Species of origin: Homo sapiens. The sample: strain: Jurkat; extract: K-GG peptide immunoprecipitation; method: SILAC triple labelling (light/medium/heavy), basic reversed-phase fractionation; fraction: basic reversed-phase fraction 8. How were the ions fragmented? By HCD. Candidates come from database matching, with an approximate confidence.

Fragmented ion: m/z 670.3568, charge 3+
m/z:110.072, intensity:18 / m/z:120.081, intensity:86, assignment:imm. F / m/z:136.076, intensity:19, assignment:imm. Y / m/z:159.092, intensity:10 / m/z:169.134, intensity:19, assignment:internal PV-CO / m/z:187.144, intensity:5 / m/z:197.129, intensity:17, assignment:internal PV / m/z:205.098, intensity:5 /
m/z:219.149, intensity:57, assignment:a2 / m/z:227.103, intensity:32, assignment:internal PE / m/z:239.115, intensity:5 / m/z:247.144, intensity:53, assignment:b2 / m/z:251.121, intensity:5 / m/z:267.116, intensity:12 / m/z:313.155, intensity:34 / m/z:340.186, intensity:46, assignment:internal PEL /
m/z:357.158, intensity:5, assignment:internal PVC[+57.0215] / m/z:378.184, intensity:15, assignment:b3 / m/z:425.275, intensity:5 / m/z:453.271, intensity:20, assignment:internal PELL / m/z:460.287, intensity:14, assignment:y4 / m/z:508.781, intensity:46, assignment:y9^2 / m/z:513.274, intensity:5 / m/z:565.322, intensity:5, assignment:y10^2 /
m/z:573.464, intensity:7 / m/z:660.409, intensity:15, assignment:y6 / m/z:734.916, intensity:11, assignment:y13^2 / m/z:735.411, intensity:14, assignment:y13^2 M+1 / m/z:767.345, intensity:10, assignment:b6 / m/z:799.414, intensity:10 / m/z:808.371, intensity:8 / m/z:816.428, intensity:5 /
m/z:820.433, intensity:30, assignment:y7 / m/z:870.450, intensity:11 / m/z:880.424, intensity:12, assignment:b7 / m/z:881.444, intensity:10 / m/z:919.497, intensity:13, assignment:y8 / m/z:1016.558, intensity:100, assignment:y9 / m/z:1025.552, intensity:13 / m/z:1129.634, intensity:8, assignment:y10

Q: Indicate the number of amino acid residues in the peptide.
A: It has 17 residues.

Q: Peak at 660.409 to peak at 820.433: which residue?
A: Observed 160.024, residue mass 160.031, matched to cysteine (C) with carbamidomethylation.

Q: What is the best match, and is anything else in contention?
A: VFMYPELLPVC[+57.0215]SLKAKN, secure, 99%

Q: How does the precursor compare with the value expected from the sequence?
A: The deviation from the calculated m/z of 670.3581 is -2.0 ppm.

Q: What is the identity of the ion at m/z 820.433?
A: The signal at m/z 820.433 is annotated y7: the last 7 residues (CSLKAKN), charge 1+.

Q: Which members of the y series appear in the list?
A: y4, y6, y7, y8, y9, y10 and y13.